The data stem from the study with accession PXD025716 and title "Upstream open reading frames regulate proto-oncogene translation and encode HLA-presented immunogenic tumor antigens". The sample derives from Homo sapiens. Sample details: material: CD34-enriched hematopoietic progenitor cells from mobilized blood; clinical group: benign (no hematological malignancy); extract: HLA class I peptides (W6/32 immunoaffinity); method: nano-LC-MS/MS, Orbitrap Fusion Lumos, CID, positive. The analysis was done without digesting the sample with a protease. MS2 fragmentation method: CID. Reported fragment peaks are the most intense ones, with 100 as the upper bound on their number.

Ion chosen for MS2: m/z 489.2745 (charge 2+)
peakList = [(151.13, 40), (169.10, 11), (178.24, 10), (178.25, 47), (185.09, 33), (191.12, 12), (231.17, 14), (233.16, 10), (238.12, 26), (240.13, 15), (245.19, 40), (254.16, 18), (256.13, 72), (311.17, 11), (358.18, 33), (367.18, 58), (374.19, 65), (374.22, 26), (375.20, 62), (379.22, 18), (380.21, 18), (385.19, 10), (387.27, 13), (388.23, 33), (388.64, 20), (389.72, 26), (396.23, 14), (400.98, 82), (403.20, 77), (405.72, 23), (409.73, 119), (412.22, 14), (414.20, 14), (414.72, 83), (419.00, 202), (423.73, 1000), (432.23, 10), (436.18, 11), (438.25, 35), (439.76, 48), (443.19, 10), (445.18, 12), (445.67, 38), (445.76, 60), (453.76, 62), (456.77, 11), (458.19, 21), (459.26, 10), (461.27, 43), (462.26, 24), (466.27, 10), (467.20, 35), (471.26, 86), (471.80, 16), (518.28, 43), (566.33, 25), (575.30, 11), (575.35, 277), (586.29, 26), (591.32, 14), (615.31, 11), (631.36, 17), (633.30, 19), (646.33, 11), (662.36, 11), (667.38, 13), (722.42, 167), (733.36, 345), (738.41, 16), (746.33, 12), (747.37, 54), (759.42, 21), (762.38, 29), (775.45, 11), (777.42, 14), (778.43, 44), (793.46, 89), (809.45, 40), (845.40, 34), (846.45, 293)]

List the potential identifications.
APAATPHLSL (0.99)

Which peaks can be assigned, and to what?
m/z 566.33: y5
m/z 667.38: y6
m/z 738.41: y7
m/z 809.45: y8
m/z 453.76: y9^2
m/z 169.10: b2
m/z 240.13: b3
m/z 311.17: b4
m/z 412.22: b5
m/z 646.33: b7
m/z 759.42: b8
m/z 380.21: b8^2
m/z 846.45: b9
m/z 423.73: b9^2
m/z 396.23: y8-H2O^2
m/z 414.72: b9-H2O^2
m/z 575.30: int. PAATPH
Probably mixed in: SPAFSTRVL (2+, m/z 489.27): b2 185.09, y2 231.17, b3 256.13, y3 387.27, b4 403.20, y5 575.35, y6 722.42, b7 747.37, y7 793.46